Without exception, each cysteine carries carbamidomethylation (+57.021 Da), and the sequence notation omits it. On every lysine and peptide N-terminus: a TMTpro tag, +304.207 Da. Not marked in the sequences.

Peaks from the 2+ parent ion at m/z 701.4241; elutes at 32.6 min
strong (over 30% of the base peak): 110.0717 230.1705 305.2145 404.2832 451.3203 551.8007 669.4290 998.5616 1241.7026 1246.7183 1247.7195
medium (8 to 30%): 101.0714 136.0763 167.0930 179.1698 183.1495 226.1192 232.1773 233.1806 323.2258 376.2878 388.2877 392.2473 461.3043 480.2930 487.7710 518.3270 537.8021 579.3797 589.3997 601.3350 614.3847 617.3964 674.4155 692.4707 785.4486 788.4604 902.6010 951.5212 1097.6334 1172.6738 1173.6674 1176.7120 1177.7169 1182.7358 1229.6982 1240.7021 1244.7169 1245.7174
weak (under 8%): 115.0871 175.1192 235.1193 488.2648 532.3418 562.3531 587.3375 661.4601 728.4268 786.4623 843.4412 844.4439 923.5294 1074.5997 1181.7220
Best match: VGGVGNYK
Estimated confidence: 99%
Theoretical neutral mass: 1400.8273 Da | Precursor error: +4.5 ppm | Explained intensity: 33% | Bond coverage: 7 of 7 | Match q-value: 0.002 | Source protein: Branched-chain-amino-acid aminotransferase, mitochondrial (BCAT2, O15382) | Location: 222-229
Annotation: 136.0763 (imm. Y); 305.2145 (tag ion); 376.2878 (a_1); 404.2832 (b_1); 451.3203 (y_1); 461.3043 (b_2); 518.3270 (b_3); 589.3997 (a_4); 614.3847 (y_2); 617.3964 (b_4); 674.4155 (b_5); 728.4268 (y_3); 785.4486 (y_4); 788.4604 (b_6); 923.5294 (a_7); 951.5212 (b_7); 998.5616 (y_7)

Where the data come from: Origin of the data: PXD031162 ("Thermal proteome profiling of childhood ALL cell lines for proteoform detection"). The material is from Homo sapiens. Conditions of this sample: material: cells; health: childhood B cell precursor acute lymphoblastic leukemia; extract: soluble protein after heat treatment; fraction: 56. The digesting enzyme was trypsin. Acquisition: HCD on Q Exactive HF.